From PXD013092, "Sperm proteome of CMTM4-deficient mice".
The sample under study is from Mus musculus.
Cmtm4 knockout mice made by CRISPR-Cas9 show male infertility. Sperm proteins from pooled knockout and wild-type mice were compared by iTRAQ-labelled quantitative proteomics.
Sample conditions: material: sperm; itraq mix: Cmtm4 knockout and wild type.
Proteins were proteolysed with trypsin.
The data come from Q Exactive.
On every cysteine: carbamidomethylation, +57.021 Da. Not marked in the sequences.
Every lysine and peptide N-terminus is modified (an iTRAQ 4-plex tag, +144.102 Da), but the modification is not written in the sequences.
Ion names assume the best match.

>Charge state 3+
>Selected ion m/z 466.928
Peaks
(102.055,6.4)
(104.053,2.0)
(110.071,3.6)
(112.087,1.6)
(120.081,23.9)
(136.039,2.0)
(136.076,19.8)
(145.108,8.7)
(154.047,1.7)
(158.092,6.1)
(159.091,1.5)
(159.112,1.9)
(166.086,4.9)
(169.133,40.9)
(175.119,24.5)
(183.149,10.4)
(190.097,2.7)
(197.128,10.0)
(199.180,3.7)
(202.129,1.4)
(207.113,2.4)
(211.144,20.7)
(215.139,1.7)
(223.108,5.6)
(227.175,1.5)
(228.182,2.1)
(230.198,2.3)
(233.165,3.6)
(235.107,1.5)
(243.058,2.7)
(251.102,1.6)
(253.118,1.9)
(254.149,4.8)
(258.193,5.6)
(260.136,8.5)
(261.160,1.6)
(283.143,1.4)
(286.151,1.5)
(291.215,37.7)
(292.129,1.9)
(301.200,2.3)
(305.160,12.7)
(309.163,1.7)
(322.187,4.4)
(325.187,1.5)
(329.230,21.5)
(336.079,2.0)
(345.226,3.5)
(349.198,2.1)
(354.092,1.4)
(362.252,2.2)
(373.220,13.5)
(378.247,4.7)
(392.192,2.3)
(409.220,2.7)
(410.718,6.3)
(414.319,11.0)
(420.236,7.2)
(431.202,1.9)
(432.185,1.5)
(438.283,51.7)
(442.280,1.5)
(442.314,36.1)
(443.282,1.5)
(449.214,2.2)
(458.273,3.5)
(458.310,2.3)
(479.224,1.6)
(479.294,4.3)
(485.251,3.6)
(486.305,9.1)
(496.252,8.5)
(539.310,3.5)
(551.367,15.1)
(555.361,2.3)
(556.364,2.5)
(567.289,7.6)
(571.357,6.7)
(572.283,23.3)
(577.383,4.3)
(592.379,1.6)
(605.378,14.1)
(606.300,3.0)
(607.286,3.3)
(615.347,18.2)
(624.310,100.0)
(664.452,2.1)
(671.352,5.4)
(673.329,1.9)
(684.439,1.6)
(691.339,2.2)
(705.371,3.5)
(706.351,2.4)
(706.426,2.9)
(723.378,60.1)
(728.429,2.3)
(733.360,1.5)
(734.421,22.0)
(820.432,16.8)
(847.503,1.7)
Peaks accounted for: 102.055 -> imm E | 112.087 -> imm R-NH3 | 120.081 -> imm F | 136.076 -> imm Y | 145.108 -> cleaved tag | 158.092 -> y(1)-NH3 | 175.119 -> y(1) | 260.136 -> b(1) | 305.160 -> y(2)-NH3 | 322.187 -> y(2) | 345.226 -> a(2) | 373.220 -> b(2) | 458.310 -> a(3) | 485.251 -> y(3) | 486.305 -> b(3) | 572.283 -> y(4) | 615.347 -> b(4) | 671.352 -> y(5) | 728.429 -> b(5)
Proposed peptide: DIIELVSYFR
Reliability: 99%
PTMs: only the fixed ones; Formula: C63[13C]3H103N14[15N]O18; Monoisotopic mass: 1397.7677 Da; Bonds covered: 9 of 9; Neutral mass: 1397.762 Da; Stretches of unproven order: none